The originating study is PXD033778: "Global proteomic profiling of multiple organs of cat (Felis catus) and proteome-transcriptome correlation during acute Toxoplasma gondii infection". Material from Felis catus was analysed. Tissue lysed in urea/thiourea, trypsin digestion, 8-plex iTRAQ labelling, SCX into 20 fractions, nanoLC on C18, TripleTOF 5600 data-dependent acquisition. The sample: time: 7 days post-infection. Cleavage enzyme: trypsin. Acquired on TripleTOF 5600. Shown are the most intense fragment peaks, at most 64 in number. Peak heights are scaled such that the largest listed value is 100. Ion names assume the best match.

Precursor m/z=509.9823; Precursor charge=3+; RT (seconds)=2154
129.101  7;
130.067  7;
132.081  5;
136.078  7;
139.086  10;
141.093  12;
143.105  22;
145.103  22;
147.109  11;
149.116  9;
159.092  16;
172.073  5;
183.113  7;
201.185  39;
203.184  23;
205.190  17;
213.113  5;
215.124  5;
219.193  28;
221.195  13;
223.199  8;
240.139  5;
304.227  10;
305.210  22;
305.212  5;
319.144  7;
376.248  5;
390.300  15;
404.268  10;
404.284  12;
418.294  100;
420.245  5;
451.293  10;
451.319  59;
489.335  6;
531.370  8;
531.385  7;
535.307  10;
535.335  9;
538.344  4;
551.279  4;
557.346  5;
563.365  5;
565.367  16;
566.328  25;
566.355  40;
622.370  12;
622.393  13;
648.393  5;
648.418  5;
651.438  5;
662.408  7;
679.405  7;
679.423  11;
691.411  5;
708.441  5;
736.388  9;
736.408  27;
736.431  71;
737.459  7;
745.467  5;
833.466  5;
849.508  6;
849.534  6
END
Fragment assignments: y1 at 451.319; y2 at 566.355; y3 at 679.423; b1 at 418.294; b2 at 565.367; b3 at 622.393; b4 at 736.431; b5 at 849.508; y3-NH3 at 662.408; a1 at 390.300; tag ion at 305.212
Sequence: [iTRAQ8plex]-LFGNILDK[iTRAQ8plex]
Certainty: 99%
Mods: an iTRAQ 8-plex tag on the N-terminus and an iTRAQ 8-plex tag on K8
Elemental formula: C57[13C]14H118N16[15N]2O18
Bonds covered: 7 of 7
Measured neutral mass: 1526.925 Da